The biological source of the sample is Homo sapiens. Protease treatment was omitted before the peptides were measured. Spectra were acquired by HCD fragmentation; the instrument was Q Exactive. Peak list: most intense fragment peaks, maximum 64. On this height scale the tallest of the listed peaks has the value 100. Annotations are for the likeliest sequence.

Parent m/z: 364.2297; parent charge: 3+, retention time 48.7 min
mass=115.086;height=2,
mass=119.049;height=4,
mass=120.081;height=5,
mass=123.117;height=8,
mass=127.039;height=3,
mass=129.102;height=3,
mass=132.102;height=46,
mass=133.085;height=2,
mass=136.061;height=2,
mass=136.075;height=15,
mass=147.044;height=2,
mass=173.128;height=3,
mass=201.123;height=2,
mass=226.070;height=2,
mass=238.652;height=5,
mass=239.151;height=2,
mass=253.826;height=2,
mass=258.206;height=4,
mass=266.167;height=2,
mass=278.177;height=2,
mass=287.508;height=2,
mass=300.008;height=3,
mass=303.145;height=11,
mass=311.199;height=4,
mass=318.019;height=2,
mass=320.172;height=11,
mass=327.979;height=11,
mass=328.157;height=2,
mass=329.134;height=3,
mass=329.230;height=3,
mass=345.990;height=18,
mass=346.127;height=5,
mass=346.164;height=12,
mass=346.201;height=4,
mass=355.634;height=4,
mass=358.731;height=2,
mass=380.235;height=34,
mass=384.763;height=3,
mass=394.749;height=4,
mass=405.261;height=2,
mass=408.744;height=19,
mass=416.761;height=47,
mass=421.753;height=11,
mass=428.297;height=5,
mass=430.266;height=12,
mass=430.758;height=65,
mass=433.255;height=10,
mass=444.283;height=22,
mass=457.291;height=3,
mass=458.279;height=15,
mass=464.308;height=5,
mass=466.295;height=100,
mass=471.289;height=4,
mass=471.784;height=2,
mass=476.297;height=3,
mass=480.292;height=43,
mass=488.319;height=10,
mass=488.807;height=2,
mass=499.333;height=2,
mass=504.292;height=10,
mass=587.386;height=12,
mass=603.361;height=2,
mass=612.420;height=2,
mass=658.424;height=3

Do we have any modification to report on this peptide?
Modifications to report: none.

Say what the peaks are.
ion	m/z
y_1	132.102
imm Y	136.075
internal TV-CO	173.128
internal TV	201.123
b_2-NH3	303.145
b_2	320.172
b_6++	380.235
a_3	405.261
b_7-H2O++	421.753
b_7++	430.758
b_3	433.255
y_8++	464.308
y_4-NH3	471.289
b_8-NH3++	471.784
a_4	476.297
b_8++	480.292
y_4	488.319
b_4	504.292
y_5	587.386
b_5	603.361
y_6	658.424

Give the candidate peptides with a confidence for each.
1. YRLAVRTVI	very strong

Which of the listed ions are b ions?
b2, b3, b4, b5, b6, b7 and b8.

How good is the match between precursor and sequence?
From the calculated m/z, 364.2292, an error of +1.3 ppm follows.